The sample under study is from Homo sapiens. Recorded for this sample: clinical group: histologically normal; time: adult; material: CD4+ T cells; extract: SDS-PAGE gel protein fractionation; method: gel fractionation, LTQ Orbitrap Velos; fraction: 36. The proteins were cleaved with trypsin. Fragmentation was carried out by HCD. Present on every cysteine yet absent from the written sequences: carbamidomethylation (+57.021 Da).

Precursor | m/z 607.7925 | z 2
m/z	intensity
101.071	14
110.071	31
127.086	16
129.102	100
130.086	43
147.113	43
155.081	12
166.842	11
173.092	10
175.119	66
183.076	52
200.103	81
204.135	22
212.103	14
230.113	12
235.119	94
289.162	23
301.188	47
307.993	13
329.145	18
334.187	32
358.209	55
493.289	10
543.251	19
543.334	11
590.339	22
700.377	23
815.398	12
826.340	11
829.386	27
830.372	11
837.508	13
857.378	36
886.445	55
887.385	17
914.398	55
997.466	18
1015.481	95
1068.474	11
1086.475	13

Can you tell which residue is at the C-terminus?
Lysine, i.e. K.

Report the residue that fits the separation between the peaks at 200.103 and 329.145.
A difference of 129.042 is observed; it matches glutamate (E), residue mass 129.043.

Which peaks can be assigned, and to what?
147.113,y1 +K
204.135,y2 +G
301.188,y3 +P
358.209,y4 +G
700.377,y7 +RGE
815.398,y8 +D
886.445,y9 +A
1015.481,y10 +E
200.103,b2 +AQ
329.145,b3 +E
857.378,b8
914.398,b9 +G
1068.474,b11 +PG
129.102,y1-H2O
130.086,y1-NH3
997.466,y10-H2O
183.076,b2-NH3
829.386,a8
127.086,int GP-CO
155.081,int GP
212.103,int GPG
101.071,immonium Q

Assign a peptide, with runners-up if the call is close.
* AQEADRGEGPGK [99%]

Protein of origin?
Phosphatidylinositol 3,4,5-trisphosphate 5-phosphatase 1 (INPP5D, Q92835), residues 1065 to 1076.

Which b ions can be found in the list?
b2, b3, b8, b9 and b11.

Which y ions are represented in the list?
y1, y2, y3, y4, y7, y8, y9 and y10.